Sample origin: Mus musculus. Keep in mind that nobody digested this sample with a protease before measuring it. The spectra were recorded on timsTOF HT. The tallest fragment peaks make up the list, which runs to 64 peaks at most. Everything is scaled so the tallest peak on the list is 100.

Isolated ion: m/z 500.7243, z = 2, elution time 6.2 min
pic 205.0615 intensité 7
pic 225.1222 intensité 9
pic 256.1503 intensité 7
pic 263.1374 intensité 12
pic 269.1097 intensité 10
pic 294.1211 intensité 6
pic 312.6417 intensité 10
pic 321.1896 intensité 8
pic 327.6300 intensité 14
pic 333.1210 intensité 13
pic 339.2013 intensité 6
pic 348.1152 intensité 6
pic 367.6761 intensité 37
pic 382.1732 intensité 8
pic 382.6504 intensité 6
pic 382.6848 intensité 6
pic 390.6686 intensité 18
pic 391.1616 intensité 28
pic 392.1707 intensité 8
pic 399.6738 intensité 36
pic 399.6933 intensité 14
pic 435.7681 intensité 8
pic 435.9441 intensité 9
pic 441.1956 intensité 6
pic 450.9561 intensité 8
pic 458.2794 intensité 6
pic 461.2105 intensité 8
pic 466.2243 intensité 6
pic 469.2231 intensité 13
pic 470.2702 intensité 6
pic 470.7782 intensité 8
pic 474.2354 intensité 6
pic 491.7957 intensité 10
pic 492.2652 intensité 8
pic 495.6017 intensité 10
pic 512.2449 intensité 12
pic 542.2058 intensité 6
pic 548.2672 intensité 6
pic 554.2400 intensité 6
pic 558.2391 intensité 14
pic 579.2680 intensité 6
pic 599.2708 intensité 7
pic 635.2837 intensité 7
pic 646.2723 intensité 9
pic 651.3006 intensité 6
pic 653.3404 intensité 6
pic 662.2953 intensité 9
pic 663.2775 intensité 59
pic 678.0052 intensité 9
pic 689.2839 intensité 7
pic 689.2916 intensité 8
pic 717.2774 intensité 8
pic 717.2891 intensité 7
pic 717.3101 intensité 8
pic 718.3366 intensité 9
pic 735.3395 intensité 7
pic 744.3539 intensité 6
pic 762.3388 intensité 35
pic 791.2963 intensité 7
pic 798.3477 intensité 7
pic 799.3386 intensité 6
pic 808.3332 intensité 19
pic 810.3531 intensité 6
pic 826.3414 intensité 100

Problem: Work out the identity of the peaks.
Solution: b2 = 205.06, b3 = 333.12, b4 = 461.21, b5-CH4SO = 512.24, b5-H2O = 558.24, b6-CH4SO = 599.27, y6-NH3 = 651.30, b6 = 663.28, b7-CH4SO = 762.34, b7-H2O = 808.33, b7 = 826.34

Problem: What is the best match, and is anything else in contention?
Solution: {"M[Oxidation]GQKDSYVG": 0.98}

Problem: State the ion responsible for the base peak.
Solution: Ion: b7. m/z: 826.3414. Corresponds to the first 7 residues (MGQKDSY), charge 1+.